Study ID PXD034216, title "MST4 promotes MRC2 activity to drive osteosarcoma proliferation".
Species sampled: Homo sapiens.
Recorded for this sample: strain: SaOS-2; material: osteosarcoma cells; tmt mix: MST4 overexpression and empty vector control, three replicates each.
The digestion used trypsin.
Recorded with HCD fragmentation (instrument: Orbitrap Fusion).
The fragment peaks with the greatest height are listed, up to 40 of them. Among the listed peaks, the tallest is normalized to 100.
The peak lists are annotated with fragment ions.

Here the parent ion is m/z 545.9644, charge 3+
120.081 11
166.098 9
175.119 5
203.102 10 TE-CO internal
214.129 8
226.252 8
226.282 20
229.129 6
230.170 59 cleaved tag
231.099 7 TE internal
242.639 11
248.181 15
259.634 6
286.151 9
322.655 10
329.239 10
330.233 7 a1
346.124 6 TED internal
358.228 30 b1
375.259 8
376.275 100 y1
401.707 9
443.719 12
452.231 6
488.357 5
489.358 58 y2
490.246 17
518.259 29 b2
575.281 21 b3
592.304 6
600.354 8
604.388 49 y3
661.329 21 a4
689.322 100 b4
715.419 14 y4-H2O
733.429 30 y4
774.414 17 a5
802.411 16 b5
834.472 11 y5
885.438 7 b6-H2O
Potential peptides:
* [TMT6plex]-QC[Carbamidomethyl]GNLTEDLK[TMT6plex]: secure, 99%
Modifications: a TMT 6/10/11-plex tag on the N-terminus, carbamidomethylation on C2 and a TMT 6/10/11-plex tag on K10 | Elemental formula: C63[13C]8H120N16[15N]2O23S | Share of listed intensity explained: 75% | Protein match: Kinesin-like protein KIF11 (KIF11, P52732) | Position in protein: 703-712 | Species: Homo sapiens | Residues the ladder does not order: none